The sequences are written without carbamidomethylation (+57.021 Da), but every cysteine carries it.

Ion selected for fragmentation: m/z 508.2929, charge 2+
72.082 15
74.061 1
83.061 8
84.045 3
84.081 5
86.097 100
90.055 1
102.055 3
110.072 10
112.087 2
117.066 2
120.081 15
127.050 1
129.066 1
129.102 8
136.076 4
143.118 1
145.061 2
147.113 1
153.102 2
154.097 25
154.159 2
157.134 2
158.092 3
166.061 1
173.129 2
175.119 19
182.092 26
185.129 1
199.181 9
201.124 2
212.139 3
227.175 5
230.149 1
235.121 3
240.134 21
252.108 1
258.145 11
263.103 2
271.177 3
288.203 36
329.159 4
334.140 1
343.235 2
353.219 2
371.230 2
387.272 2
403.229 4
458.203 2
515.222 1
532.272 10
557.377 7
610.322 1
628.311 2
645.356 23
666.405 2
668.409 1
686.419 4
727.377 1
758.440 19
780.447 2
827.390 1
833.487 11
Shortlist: {"GSILLEDLR": "very strong"}
PTMs: none; Molecular formula: C44H78N12O15; Mass error: +0.3 ppm; Cleavages seen: 7 of 8; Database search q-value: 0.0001; Protein's organism: Myxococcus xanthus; Order not shown by the fragments: G1-S2
Peaks accounted for:
  84.045 imm. E-H2O
  86.097 imm. L/I
  102.055 imm. E
  112.087 imm. R-NH3
  117.066 a2
  127.050 b2-H2O
  145.061 b2
  158.092 y1-NH3
  173.129 SI-CO internal
  175.119 y1
  199.181 IL-CO internal
  201.124 SI internal
  227.175 IL internal
  230.149 a3
  240.134 b3-H2O
  258.145 b3
  271.177 y2-NH3
  288.203 y2
  343.235 a4
  353.219 b4-H2O
  371.230 b4
  403.229 y3
  532.272 y4
  645.356 y5
  758.440 y6

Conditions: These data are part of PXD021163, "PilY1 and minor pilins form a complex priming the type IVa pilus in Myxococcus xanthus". Taxonomy: Myxococcus xanthus DK 1622. Experimental condition: strain: DK1622 derivative. The peptides result from digestion with trypsin. Data acquired on Q Exactive.